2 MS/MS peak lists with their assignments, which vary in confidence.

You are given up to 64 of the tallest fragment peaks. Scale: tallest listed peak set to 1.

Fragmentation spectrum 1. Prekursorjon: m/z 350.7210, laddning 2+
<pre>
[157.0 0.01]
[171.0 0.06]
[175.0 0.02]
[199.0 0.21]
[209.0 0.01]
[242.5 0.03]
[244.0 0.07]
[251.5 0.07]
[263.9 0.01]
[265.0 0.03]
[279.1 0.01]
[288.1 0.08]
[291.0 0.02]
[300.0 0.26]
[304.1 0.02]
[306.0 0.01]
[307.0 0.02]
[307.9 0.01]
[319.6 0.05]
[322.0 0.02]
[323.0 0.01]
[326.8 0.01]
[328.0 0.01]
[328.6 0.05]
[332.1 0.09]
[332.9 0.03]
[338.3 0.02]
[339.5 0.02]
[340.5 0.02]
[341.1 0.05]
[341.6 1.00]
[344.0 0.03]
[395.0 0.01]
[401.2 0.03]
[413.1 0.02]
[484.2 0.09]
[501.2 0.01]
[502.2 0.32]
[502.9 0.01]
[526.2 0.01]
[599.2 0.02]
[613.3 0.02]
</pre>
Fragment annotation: -
First choice: unknown

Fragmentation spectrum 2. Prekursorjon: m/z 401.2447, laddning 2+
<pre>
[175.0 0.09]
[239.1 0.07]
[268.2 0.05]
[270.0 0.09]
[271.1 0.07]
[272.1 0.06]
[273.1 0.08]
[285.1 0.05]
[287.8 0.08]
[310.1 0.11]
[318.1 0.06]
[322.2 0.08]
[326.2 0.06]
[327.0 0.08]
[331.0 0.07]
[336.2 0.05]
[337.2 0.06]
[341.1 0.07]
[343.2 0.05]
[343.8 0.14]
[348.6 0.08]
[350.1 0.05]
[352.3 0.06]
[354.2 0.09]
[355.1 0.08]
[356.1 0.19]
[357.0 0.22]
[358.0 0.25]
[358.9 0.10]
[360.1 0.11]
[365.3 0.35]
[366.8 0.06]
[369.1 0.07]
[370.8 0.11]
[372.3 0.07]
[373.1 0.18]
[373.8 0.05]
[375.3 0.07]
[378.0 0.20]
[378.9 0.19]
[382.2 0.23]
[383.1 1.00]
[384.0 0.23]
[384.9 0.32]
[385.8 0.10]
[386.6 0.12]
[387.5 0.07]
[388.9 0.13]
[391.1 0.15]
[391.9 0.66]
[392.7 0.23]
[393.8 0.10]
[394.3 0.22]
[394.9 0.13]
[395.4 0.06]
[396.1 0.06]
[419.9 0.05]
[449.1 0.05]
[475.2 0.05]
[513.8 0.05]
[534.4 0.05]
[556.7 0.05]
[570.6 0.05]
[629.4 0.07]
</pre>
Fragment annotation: 175.0 -> y1 +R; 629.4 -> y5; 391.9 -> precursor-H2O++
First choice: TAVLELR
Certainty: 50%

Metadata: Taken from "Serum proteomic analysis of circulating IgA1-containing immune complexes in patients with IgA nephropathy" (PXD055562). The analysed material came from Homo sapiens. The sample was digested using trypsin. Instrument used: LTQ Orbitrap Velos. Low-resolution MS/MS; allow 0.5 m/z on fragment masses.